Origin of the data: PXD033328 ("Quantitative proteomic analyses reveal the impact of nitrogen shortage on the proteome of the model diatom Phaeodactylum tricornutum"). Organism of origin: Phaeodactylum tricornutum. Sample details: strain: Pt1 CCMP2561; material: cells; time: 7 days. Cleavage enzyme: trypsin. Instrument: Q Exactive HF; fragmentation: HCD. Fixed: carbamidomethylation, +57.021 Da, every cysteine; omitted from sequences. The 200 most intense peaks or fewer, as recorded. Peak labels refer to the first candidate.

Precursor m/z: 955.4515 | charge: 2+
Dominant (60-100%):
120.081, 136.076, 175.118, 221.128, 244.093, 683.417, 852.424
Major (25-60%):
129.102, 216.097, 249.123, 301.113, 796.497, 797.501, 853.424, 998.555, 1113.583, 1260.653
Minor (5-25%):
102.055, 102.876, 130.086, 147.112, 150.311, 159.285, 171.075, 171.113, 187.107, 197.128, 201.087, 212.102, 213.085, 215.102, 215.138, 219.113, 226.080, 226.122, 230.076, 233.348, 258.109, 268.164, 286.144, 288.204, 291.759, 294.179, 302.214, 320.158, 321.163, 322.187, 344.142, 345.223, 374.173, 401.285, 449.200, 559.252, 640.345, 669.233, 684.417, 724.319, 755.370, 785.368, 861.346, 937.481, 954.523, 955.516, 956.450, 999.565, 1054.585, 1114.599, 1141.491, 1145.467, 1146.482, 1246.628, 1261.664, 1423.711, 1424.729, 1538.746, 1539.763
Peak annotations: 175.118 y1 +R; 288.204 y2 +L; 401.285 y3 +I; 683.417 y6 +GPQ; 796.497 y7 +I; 998.555 y9 +SD; 1113.583 y10 +N[Deamidated]; 1260.653 y11 +F; 1423.711 y12 +Y; 1538.746 y13 +D; 244.093 b2 +NE; 301.113 b3 +G; 226.080 b2-H2O; 216.097 a2; 171.113 IG internal; 258.109 EGA internal; 268.164 IGP internal; 102.055 imm E; 120.081 imm F; 136.076 imm Y; 684.417 y6 isotope; 797.501 y7 isotope; 999.565 y9 isotope; 1261.664 y11 isotope
Matches:
- NEGADYFN[Deamidated]SDIGPQILR - 99%
Molecular formula: C83H124N22O30 | Theoretical neutral mass: 1908.8854 Da | Explained intensity: 47% | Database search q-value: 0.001 | Protein's organism: Phaeodactylum tricornutum